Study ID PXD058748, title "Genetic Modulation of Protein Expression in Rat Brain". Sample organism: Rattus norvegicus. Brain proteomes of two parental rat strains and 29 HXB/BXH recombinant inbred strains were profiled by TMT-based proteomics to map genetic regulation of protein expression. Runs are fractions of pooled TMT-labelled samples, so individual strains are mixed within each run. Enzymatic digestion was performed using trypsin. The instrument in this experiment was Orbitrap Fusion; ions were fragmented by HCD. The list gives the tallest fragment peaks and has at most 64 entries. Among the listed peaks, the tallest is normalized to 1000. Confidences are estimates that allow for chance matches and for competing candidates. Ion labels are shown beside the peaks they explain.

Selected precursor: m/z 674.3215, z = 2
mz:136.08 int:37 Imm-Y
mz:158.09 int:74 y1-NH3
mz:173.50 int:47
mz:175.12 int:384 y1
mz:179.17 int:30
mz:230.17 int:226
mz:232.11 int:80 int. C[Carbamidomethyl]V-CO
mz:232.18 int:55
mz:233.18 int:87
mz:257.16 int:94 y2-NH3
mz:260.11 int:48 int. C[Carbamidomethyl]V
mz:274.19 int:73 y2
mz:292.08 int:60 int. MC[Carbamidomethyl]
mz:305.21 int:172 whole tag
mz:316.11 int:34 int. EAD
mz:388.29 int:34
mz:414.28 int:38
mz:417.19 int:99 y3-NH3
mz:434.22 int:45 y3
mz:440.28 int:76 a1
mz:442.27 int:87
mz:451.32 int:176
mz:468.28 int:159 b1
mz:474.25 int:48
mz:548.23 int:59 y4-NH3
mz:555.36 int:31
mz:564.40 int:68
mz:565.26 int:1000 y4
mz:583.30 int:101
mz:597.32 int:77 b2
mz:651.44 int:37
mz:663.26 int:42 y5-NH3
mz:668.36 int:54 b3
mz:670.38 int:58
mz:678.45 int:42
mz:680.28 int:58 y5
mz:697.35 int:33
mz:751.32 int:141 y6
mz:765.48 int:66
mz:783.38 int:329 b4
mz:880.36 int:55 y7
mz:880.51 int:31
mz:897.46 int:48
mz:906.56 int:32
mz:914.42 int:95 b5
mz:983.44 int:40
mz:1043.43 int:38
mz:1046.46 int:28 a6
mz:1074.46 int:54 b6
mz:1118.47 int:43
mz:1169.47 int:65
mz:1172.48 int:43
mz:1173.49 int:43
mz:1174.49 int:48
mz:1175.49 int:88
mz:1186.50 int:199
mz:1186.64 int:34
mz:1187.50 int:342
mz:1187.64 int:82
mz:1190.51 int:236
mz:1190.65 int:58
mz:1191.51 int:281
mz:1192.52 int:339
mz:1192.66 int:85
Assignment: [TMTpro]-YEADMC[Carbamidomethyl]VR
Confidence: secure
Mods: a TMTpro tag on the N-terminus and carbamidomethylation on C6; Formula: C50[13C]7H91N13[15N]2O18S2; Share of listed intensity explained: 50%; Cleavages seen: 7 of 7; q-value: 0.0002; From protein: 1-acylglycerol-3-phosphate O-acyltransferase 3 (Predicted), isoform CRA_b (Agpat3, A6JK33)